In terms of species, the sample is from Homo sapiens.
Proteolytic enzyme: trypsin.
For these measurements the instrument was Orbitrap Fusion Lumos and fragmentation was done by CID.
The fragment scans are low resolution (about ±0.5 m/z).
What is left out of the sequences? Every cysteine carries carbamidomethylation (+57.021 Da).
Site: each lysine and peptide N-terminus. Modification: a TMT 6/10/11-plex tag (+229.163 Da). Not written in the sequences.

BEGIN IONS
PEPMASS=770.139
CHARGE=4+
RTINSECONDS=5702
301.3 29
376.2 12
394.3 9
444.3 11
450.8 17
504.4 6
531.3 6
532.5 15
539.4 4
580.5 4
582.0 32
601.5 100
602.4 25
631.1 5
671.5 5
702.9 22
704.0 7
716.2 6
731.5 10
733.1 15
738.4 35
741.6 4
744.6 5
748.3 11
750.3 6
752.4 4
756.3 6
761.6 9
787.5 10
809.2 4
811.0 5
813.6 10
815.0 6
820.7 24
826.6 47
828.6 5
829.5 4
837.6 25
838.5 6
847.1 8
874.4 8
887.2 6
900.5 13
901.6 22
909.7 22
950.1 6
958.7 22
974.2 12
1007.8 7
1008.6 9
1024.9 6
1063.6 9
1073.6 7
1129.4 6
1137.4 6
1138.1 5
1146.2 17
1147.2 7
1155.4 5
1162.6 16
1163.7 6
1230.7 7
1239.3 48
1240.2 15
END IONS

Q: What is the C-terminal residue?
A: K, lysine.

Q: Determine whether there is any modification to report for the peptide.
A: No reportable modification.

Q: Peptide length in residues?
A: 22 residues.

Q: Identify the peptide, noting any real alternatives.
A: TLPCQAYVNQGENLETDQWPQK - confident

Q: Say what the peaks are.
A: 301.3 (y_3^2); 376.2 (y_1); 394.3 (y_4^2); 444.3 (b_2); 450.8 (b_6^2); 504.4 (y_2); 532.5 (b_7^2); 582.0 (b_8^2); 601.5 (y_3); 602.4 (y_3 isotope); 702.9 (b_10^2); 731.5 (b_11^2); 787.5 (y_4); 809.2 (y_11^2); 837.6 (y_12^2); 900.5 (b_6); 901.6 (y_13^2); 909.7 (b_14^2); 958.7 (y_14^2); 974.2 (b_15^2); 1063.6 (b_7); 1146.2 (b_18^2); 1162.6 (b_8); 1163.7 (b_8 isotope); 1239.3 (b_19^2)

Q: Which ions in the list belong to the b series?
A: b2, b6, b7, b8, b10, b11, b14, b15, b18 and b19.

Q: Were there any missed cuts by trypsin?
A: None present.